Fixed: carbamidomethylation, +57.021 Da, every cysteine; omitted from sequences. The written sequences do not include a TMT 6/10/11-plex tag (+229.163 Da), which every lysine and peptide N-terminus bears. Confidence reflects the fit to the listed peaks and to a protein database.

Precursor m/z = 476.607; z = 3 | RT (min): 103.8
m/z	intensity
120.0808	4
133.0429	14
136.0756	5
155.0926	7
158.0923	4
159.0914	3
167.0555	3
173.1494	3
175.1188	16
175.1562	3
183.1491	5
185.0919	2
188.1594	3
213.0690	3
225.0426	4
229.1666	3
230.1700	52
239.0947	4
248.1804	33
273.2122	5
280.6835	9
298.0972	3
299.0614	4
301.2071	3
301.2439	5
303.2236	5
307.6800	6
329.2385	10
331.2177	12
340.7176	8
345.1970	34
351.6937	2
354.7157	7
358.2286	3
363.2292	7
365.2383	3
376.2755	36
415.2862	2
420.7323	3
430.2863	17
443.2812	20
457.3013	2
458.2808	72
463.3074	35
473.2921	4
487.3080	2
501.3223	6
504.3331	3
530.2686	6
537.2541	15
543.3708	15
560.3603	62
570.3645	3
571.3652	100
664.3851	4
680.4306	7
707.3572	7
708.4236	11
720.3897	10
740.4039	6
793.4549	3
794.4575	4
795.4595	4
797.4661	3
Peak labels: y(1) at 376.2755, y(2) at 463.3074, y(3) at 560.3603, y(3)²⁺ at 280.6835, y(4) at 720.3897, b(1) at 345.1970, b(2) at 458.2808, b(3) at 571.3652, b(4) at 708.4236, b(4)²⁺ at 354.7157, y(4)-H2O²⁺ at 351.6937, a(2) at 430.2863, a(3) at 543.3708, a(4) at 680.4306, internal PS at 185.0919, internal HC at 298.0972, immonium C(cam) at 133.0429, cleaved tag at 230.1700
Plausible peptides:
1) DLLHCPSK, 0.99
Molecular formula: C57[13C]8H108N14[15N]2O17S
Monoisotopic mass: 1426.8008 Da
Share of listed intensity explained: 65%
Backbone bonds with an ion: 7 of 7
Source protein: Autophagy protein 5 (ATG5, Q9H1Y0)
Precursor neutral mass: 1426.799 Da

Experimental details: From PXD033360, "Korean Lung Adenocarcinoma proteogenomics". The sample analysed here came from Homo sapiens. Experimental condition: material: lung tissue; clinical group: never-smoker lung adenocarcinoma without EGFR or ALK alteration; extract: tryptic peptides, high-pH reversed-phase fraction, global proteome; fraction: 4. Proteins were cut into peptides with trypsin. MS2 spectra: HCD, acquired on Q Exactive.